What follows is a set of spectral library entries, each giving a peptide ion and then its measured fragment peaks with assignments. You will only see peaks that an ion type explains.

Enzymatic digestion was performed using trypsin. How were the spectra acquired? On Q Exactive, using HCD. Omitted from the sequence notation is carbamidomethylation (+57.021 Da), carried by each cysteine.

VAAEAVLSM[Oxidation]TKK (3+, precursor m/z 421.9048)
BEGIN PEAKS
102.055[291] [E immonium],
129.102[551] [y1-H2O],
130.086[179] [y1-NH3],
143.118[999] [a2],
147.113[296] [y1],
171.113[529] [b2],
362.208[204] [y6^2],
447.261[189] [y8^2],
546.323[155] [y5-CH4SO],
547.300[246] [y10^2],
582.819[229] [y11^2],
610.324[426] [y5],
659.407[192] [y6-CH4SO],
723.406[570] [y6],
822.477[201] [y7],
893.513[243] [y8]
END PEAKS
Certainty: near certain, 99%

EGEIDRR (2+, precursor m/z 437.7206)
BEGIN PEAKS
84.045[66] [E-H2O immonium],
86.097[381] [L/I immonium],
102.056[181] [a1],
112.087[114] [R-NH3 immonium],
158.092[37] [y1-NH3],
159.076[17] [a2],
169.061[74] [b2-H2O],
175.119[360] [y1],
187.071[77] [b2],
271.656[37] [y4-NH3^2],
280.169[185] [y4^2],
298.104[83] [b3-H2O],
313.209[60] [y2-H2O],
314.194[63] [y2-NH3],
316.113[73] [b3],
331.220[285] [y2],
344.690[38] [y5^2],
373.201[433] [y6^2],
428.717[999] [parent-H2O^2],
526.214[28] [b5-H2O],
542.304[74] [y4-NH3],
544.221[75] [b5],
671.345[29] [y5-NH3],
700.324[48] [b6],
728.374[17] [y6-NH3]
END PEAKS
Certainty: very likely, 90%

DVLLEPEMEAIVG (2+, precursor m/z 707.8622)
BEGIN PEAKS
102.055[208] [E immonium],
175.108[999] [y2],
187.108[484] [a2],
215.103[789] [b2],
284.197[74] [int AIV],
328.187[915] [b3],
332.127[118] [int MEA],
356.220[88] [int LLE],
358.142[129] [int PEM],
441.271[300] [b4],
487.186[392] [int EPEM],
542.320[101] [a5],
558.223[630] [int PEMEA],
570.314[277] [b5],
671.307[394] [int PEMEAI],
845.408[61] [y8],
927.448[67] [b8],
1056.494[164] [b9],
1127.527[320] [b10]
END PEAKS
Certainty: near certain, 99%

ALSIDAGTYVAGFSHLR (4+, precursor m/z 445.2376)
BEGIN PEAKS
136.076[55] [Y immonium],
143.118[25] [int VA-CO],
157.134[655] [a2],
158.092[25] [y1-NH3],
159.077[59] [int GT],
171.113[24] [int VA],
173.129[999] [int LS-CO],
175.119[99] [y1],
183.113[31] [int LS-H2O],
185.129[173] [b2],
187.072[24] [int DA],
201.123[206] [int LS],
229.116[30] [int ID],
276.135[69] [int AGF],
288.203[51] [y2],
316.150[68] [int SID],
330.183[23] [y5^2],
358.695[70] [y6^2],
394.214[114] [y7^2],
425.261[52] [y3],
512.295[124] [y4],
566.800[47] [y10-H2O^2],
595.309[201] [y11-H2O^2],
630.828[109] [y12-H2O^2],
659.364[64] [y5],
688.341[292] [y13-H2O^2],
716.384[294] [y6],
787.421[543] [y7],
886.490[218] [y8],
1189.611[39] [y11-H2O]
END PEAKS
Certainty: near certain, 99%